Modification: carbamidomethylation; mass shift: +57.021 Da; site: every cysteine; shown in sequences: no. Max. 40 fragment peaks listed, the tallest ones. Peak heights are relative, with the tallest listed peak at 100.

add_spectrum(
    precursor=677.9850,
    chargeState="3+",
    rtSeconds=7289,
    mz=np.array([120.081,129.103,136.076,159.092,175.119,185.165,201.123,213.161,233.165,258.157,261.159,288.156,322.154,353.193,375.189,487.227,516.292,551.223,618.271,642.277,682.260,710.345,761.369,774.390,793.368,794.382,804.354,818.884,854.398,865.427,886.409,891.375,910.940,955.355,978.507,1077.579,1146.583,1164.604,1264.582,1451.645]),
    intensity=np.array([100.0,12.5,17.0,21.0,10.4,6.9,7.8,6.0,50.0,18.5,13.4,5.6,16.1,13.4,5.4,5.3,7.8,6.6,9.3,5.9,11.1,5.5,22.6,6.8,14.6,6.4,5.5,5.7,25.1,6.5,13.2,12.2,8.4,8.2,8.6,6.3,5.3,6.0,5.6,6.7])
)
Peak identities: 120.081 immonium F | 159.092 immonium W | 175.119 y1 | 185.165 int(LV-CO) | 213.161 int(LV) | 233.165 a2 | 258.157 y2-CH4SO | 261.159 b2 | 322.154 y2 | 487.227 y4-CH4SO | 551.223 y4 | 618.271 y5-CH4SO | 682.260 y5 | 761.369 y12-CH4SO++ | 793.368 y12++ | 854.398 y14-CH4SO++ | 865.427 b7 | 886.409 y14++ | 891.375 y7-CH4SO | 978.507 b8 | 1077.579 b9 | 1146.583 b10-H2O | 1164.604 b10
Best match: FLADFRDLVSWMNDM(+15.99)R
Probability correct: 99%
Modifications: oxidation on M15
Monoisotopic mass: 2030.9343 Da
Precursor mass error: -0.5 ppm
Explained intensity: 75%
Bond coverage: 10 of 15
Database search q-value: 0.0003
Neutral mass: 2030.933 Da

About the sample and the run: Proteins were cut into peptides with trypsin. Source instrument: Q Exactive HF.